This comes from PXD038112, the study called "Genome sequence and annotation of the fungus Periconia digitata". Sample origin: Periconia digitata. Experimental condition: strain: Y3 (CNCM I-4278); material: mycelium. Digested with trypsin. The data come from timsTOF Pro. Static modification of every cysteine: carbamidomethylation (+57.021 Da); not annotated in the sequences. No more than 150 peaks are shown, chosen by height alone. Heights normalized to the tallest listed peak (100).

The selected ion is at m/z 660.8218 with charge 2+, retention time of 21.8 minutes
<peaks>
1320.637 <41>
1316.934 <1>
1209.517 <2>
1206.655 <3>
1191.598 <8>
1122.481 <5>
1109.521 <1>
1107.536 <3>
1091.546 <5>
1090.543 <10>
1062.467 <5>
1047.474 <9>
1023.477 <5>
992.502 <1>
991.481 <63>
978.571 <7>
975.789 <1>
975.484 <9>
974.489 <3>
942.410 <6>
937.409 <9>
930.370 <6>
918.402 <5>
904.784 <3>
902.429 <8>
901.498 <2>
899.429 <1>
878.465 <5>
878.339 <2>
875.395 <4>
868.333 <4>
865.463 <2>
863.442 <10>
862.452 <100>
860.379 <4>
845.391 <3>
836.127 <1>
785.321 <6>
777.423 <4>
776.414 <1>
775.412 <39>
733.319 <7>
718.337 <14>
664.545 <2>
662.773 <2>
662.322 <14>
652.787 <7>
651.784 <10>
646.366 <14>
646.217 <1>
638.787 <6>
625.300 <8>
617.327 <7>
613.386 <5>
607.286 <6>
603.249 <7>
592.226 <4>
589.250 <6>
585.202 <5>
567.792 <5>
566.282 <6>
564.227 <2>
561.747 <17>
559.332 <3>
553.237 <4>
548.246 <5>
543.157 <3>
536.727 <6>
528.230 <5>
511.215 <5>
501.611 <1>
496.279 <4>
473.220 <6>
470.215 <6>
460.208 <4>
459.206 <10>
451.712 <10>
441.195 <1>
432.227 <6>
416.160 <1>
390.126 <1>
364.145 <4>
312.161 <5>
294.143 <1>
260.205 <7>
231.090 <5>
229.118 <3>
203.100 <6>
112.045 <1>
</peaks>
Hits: {"ETVESESDAILK": "99%"}
PTMs: none; Precursor error: -12.6 ppm; Cleavages seen: 7 of 11; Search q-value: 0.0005; Protein match: Diphthine methyl ester synthase (PDIGIT_LOCUS8186, A0A9W4UG55); Position in protein: 126-137; Protein's organism: Periconia digitata; Order not shown by the fragments: D8-K12
Fragment assignments: 862.45 (y8), 991.48 (y9), 1320.64 (p), 775.41 (y7), 646.37 (y6), 459.21 (b4), 1090.54 (y10), 1191.60 (y11), 930.37 (b9-H2O), 203.10 (a2), 1091.55 (y10 isotope), 312.16 (b3-H2O), 528.23 (b5-H2O), 460.21 (b4 isotope), 229.12 (int(VE)), 559.33 (y5), 776.41 (y7 isotope), 441.20 (b4-H2O)